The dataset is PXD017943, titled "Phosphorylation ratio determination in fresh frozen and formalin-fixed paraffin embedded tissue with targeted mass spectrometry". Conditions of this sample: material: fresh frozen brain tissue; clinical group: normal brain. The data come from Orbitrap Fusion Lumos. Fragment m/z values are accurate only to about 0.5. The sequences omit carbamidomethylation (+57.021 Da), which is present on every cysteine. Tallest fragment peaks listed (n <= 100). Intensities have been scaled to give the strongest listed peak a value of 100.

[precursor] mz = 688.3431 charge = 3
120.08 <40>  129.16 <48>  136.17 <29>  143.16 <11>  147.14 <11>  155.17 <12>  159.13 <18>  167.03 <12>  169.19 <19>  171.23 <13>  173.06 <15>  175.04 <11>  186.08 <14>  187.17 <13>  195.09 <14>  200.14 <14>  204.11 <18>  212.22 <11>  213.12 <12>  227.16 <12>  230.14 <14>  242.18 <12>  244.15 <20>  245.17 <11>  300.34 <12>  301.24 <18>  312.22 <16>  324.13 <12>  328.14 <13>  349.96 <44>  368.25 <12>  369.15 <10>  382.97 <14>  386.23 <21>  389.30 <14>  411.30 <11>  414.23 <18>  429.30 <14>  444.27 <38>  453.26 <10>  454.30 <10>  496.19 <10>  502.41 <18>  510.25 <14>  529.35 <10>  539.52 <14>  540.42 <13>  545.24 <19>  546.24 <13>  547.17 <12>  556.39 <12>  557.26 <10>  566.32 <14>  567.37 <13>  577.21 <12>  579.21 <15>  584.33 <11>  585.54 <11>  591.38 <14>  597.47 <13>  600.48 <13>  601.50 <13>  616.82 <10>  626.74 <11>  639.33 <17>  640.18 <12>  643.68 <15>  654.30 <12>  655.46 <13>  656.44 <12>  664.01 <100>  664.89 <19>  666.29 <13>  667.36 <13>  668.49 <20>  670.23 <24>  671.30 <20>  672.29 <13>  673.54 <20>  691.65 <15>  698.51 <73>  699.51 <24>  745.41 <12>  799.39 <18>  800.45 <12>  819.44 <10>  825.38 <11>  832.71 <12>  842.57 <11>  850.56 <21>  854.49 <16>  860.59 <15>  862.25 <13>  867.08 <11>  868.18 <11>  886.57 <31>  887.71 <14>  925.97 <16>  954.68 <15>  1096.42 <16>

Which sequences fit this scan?
  DGAGLGLSGGS[Phospho]PGASTPVLLTR | highly likely

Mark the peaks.
698.51 y(6); 349.96 y(6)(2+); 444.27 y(8)(2+); 886.57 y(8); 699.51 y(6) M+1; 668.49 y(13)(2+); 244.15 b(3); 414.23 b(5); 301.24 b(4) or y(5)(2+); 502.41 y(4); 173.06 b(2); 887.71 y(8) M+1; 389.30 y(3); 566.32 b(7)-H2O; 601.50 y(5); 556.39 y(11)(2+) or a(7); 825.38 y(17)(2+); 584.33 b(7); 453.26 b(6)-H2O

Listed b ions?
b2, b3, b5 and b7.

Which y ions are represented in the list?
y3, y4, y5, y6, y8, y13 and y17.

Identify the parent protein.
FHF complex subunit HOOK-interacting protein 1B (FHIP1B, Q8N612), residues 887 to 908.

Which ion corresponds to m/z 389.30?
m/z 389.30 is assigned as y(3), that is, the last 3 residues (LTR), charge 1+.